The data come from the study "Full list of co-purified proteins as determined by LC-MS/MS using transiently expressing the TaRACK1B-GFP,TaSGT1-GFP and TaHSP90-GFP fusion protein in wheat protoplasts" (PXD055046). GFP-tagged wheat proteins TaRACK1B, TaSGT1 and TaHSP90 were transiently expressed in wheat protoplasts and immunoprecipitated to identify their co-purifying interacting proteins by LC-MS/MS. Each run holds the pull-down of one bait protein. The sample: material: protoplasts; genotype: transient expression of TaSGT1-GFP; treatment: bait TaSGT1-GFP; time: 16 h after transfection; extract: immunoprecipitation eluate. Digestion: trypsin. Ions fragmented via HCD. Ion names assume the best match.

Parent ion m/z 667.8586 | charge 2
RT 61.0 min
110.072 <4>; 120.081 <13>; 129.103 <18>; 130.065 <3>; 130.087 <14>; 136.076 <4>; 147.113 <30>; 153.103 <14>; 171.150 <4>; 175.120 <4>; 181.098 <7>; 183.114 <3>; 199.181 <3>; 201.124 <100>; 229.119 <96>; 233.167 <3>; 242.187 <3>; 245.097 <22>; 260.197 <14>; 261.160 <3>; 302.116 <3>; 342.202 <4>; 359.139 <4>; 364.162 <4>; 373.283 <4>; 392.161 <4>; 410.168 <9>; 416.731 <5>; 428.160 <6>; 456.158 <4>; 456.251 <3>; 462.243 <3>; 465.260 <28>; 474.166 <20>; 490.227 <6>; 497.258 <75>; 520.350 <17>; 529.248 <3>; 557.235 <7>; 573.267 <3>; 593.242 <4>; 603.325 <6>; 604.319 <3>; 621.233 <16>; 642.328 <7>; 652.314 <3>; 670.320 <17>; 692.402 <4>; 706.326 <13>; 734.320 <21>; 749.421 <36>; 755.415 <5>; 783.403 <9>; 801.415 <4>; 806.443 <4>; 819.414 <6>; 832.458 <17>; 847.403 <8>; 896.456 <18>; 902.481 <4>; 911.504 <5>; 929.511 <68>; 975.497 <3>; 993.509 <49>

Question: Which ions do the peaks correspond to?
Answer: 120.08 (immonium F), 129.10 (y1-H2O), 130.09 (y1-NH3), 147.11 (y1), 201.12 (a2), 229.12 (b2), 233.17 (int. FL-CO), 242.19 (y2-H2O), 245.10 (int. PM[+15.9949]), 260.20 (y2), 261.16 (int. FL), 302.12 (int. PM[+15.9949]G), 342.20 (b3), 359.14 (int. PM[+15.9949]GG), 373.28 (y3), 465.26 (y9-CH4SO²⁺), 474.17 (int. PM[+15.9949]GGD), 497.26 (y9²⁺), 520.35 (y4), 621.23 (int. PM[+15.9949]GGDF), 692.40 (y6), 749.42 (y7), 832.46 (y8-CH4SO), 896.46 (y8), 929.51 (y9-CH4SO), 975.50 (y9-H2O), 993.51 (y9)

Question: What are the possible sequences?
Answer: DLIPM[+15.9949]GGDFLLK
P(correct): 90%
Next best: -

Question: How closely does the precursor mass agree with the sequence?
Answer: Since the calculated m/z is 667.8549, the error works out to +5.6 ppm.

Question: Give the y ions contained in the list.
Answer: y1, y2, y3, y4, y6, y7, y8 and y9.